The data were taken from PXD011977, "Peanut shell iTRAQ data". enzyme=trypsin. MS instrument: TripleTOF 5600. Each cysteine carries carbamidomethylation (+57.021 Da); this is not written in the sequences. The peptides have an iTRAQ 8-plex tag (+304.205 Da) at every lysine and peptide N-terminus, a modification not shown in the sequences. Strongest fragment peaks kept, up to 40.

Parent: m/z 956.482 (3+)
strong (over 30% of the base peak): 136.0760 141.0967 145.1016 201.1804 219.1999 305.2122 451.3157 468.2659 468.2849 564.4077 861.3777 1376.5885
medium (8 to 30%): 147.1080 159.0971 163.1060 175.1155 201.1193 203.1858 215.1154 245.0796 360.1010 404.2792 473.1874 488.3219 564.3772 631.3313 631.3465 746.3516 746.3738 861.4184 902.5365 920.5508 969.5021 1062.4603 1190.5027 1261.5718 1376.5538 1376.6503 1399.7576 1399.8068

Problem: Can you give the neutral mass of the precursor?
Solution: Take the m/z, subtract 1.00728, multiply what remains by 3, and you get 2866.424 Da.

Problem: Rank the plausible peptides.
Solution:
1. YYDDSNQADIDEDVENLIK | very strong

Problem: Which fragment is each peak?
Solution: 136.0760 (Y immonium); 305.2122 (cleaved tag); 451.3157 (y1+); 468.2849 (b1+); 473.1874 (internal DIDE); 564.4077 (y2+); 631.3465 (b2+); 746.3738 (b3+); 861.3777 (b4+); 1062.4603 (b6+); 1261.5718 (b8+); 1376.5885 (b9+)

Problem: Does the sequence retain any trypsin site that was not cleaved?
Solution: Count: 0.

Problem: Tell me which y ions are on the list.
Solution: y1 and y2.